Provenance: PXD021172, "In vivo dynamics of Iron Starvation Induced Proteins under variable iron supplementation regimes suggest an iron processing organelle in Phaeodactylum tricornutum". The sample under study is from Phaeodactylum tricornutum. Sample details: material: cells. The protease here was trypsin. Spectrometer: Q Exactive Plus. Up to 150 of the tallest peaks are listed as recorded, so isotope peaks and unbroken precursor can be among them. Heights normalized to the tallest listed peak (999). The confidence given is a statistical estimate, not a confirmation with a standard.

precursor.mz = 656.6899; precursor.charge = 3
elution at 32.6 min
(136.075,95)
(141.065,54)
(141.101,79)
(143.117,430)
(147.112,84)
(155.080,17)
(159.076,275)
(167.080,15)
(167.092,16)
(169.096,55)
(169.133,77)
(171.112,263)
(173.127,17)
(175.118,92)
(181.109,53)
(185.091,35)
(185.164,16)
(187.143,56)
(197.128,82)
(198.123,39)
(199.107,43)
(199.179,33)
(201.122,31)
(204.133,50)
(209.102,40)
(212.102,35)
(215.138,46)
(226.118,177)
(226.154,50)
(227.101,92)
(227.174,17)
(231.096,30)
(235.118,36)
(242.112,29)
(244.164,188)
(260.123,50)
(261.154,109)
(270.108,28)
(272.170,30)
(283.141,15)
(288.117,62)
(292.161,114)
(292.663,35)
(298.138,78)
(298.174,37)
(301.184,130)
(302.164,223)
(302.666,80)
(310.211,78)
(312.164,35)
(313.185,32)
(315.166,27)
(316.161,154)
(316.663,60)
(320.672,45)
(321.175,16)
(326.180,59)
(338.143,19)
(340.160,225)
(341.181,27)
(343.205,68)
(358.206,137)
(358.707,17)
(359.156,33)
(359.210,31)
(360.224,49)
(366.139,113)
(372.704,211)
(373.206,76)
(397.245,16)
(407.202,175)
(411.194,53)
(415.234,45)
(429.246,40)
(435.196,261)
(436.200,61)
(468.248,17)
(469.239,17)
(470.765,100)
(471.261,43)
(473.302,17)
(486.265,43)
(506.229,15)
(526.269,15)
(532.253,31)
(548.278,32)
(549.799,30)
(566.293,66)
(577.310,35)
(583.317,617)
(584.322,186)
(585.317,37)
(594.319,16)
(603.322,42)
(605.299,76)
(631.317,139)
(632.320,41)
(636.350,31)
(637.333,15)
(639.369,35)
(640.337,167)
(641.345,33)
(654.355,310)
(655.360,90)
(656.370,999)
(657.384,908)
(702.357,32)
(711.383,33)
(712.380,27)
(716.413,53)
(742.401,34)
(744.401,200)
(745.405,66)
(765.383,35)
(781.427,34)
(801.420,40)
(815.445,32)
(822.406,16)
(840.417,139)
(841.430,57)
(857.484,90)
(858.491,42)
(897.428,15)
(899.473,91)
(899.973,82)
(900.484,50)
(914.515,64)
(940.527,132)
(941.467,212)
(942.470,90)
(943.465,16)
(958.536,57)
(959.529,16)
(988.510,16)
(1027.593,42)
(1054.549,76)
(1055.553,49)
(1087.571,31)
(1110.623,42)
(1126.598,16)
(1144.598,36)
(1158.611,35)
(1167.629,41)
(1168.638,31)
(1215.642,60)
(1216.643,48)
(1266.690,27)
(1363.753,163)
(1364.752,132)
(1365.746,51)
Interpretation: VAPEAHPVLLTE(cam)APQNPK, probability 75%
Observed mass: 1967.048 Da
Ion assignments: a2 = 143.117; y1 = 147.112; b2 = 171.112; y2-H2O = 226.154; y2 = 244.164; y5++ = 292.161; y5++ 13C = 292.663; internal APE = 298.138; internal PVL = 310.211; internal EAH = 338.143; internal PQN = 340.160; y3-NH3 = 341.181; y3 = 358.206; internal TE(cam)A = 359.156; y3 13C = 359.210; internal APQN = 411.194; internal PEAH = 435.196; internal PEAH 13C = 436.200; b5 = 468.248; y4-NH3 = 469.239; y4 = 486.265; internal PEAHP = 532.253; y5-NH3 = 566.293; a6 = 577.310; y5 = 583.317; y5 13C = 584.322; b6 = 605.299; internal PEAHPV = 631.317; internal PEAHPV 13C = 632.320; y6-NH3 = 637.333; y6 = 654.355; y6 13C = 655.360; b7 = 702.357; y13-NH3++ = 742.401; b8 = 801.420; y7-H2O = 822.406; y7 = 840.417; y16++ = 899.473; y16++ 13C = 899.973; y8 = 941.467; y8 13C = 942.470; y8 13C2 = 943.465; b10 = 1027.593; y9 = 1054.549; y9 13C = 1055.553; b11-H2O = 1110.623; y10 = 1167.629; y10 13C = 1168.638; y11 = 1266.690; y12 = 1363.753; y12 13C = 1364.752; y12 13C2 = 1365.746